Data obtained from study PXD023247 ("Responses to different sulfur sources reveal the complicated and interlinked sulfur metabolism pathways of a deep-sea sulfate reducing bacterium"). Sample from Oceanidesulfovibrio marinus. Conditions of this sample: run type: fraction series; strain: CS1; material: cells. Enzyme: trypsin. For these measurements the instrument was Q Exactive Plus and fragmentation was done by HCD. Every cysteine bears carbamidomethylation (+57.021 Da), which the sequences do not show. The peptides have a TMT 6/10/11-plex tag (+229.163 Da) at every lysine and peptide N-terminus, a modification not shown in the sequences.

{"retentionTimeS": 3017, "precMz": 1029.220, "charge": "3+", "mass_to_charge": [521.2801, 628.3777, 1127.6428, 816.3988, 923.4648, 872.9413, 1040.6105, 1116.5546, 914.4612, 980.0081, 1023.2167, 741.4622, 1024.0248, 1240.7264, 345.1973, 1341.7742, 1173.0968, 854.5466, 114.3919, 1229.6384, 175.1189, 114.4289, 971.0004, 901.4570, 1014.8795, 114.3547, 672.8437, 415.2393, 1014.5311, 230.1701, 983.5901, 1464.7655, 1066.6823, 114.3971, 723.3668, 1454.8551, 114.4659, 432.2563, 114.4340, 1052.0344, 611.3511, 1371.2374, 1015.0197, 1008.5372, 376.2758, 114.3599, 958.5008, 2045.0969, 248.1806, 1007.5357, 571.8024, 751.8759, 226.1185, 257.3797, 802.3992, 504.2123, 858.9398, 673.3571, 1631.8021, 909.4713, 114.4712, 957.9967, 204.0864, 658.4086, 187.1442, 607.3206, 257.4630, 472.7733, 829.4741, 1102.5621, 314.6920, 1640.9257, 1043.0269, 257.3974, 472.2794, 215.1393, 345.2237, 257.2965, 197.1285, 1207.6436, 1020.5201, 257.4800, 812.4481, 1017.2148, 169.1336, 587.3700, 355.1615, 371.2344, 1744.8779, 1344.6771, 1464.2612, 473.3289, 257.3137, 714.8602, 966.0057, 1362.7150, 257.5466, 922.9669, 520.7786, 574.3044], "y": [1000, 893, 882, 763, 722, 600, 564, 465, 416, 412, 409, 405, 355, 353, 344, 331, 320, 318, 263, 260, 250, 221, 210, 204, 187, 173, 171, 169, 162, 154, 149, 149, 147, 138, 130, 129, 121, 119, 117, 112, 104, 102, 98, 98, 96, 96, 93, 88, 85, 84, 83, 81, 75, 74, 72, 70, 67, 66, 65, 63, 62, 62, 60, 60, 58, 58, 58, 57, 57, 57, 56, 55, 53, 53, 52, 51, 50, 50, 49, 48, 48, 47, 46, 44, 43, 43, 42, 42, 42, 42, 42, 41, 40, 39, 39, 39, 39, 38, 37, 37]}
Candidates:
1. DQTVRPDTAMTGELTLSGEILPVSGLR | secure, 99%
Formula: C129[13C]4H226N35[15N]O45S | Matched intensity: 73% | Cleavages seen: 21 of 26 | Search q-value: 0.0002 | Residues the ladder does not order: Q2-T3, V4-R5, P6-D7, P22-V23, G25-L26
Annotated peaks:
int PV-CO	169.1336
y1	175.1189
int LT-CO	187.1442
int PV	197.1285
int LT	215.1393
tag ion	230.1701
y6^2	314.6920
b1	345.1973
y3	345.2237
y7^2	371.2344
b5^2	415.2393
y4	432.2563
b7^2	521.2801
b8^2	571.8024
b3	574.3044
b9^2	607.3206
y6-NH3	611.3511
y6	628.3777
b10^2	672.8437
b11-NH3^2	714.8602
b11^2	723.3668
y7	741.4622
b12^2	751.8759
b5-NH3	812.4481
b13^2	816.3988
b5	829.4741
y8	854.5466
b14^2	872.9413
b15-H2O^2	914.4612
b15^2	923.4648
b16-H2O^2	971.0004
b16^2	980.0081
y9	983.5901
precursor-H2O^3	1023.2167
y10	1040.6105
b18-H2O^2	1043.0269
b18^2	1052.0344
b19^2	1116.5546
y11	1127.6428
b20^2	1173.0968
b21^2	1229.6384
y12	1240.7264
y13	1341.7742
b10	1344.6771
y14	1454.8551
b13	1631.8021
y16	1640.9257
b14	1744.8779
y20	2045.0969